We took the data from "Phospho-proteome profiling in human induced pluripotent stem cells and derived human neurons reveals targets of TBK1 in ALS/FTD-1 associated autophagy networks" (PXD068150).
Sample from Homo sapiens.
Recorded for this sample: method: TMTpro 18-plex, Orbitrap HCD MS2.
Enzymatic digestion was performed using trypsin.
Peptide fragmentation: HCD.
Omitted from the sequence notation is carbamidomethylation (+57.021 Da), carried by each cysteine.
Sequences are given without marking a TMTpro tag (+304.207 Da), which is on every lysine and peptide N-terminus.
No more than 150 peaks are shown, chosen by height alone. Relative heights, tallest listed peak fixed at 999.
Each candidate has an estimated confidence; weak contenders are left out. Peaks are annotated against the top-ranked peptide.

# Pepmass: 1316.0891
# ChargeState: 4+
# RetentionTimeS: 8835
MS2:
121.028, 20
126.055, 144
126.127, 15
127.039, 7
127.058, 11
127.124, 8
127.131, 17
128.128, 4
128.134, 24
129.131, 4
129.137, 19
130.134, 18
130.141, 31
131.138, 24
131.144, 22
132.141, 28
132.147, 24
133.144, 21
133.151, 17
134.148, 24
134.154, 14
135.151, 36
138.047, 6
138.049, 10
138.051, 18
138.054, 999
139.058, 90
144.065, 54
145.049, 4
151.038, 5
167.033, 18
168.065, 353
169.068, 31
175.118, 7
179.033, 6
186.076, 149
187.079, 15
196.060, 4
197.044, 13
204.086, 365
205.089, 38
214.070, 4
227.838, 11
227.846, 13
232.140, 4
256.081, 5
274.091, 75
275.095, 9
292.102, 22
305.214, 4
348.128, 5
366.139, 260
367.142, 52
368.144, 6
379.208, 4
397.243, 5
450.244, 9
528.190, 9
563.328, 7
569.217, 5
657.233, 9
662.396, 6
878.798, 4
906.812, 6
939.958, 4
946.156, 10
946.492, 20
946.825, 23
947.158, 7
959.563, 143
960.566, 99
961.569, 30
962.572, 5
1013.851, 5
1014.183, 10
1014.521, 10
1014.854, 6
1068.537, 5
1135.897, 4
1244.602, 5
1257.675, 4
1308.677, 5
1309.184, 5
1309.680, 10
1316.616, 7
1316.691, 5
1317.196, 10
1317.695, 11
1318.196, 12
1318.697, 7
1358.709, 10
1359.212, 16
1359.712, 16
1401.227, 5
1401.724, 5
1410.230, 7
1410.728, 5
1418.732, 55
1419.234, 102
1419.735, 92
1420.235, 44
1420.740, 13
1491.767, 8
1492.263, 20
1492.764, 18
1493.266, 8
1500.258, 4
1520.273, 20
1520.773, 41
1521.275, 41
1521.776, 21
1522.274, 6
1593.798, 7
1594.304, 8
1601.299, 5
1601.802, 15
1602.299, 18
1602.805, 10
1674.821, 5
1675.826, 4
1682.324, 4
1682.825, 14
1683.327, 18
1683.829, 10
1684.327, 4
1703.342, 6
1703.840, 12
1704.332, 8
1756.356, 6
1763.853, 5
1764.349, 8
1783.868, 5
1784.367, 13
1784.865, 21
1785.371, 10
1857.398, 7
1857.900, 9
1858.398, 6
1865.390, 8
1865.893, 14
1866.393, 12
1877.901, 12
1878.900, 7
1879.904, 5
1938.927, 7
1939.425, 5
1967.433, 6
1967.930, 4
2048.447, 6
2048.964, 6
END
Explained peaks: none made
Putative peptide: no confident match
Observed mass: 5260.327 Da